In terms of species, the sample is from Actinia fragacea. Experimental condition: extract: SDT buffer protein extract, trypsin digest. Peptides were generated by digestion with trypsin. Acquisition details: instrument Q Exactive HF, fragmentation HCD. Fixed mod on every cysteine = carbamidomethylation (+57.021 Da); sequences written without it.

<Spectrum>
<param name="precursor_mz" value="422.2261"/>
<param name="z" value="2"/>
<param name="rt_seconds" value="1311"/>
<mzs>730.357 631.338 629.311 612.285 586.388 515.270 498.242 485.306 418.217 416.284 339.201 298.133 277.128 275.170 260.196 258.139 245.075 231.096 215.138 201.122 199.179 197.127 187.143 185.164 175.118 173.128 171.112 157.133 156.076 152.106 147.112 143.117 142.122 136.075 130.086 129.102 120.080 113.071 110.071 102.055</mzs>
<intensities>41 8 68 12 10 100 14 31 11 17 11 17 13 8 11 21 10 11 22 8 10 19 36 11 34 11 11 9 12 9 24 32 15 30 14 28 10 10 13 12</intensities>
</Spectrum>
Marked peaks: y1+ +R = 175.118, y3+ +GW = 418.217, y4+ +P = 515.270, y4++ = 258.139, y5+ +N = 629.311, y6+ +T = 730.357, b2+ +LT = 215.138, y4-NH3+ = 498.242, y5-NH3+ = 612.285, b2-H2O+ = 197.127, a2+ = 187.143
Proposed sequence: LTNPGWR (99%)
PTMs: none | Molecular formula: C38H58N12O10 | Precursor mass error: -2.7 ppm | Cleavages seen: 5 of 6 | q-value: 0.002 | From protein: Natterin-4-like (LOC116306141, A0A6P8IY19) | Cleavage: one end was not made by the enzyme | Residues whose order the peaks leave open: G5-W6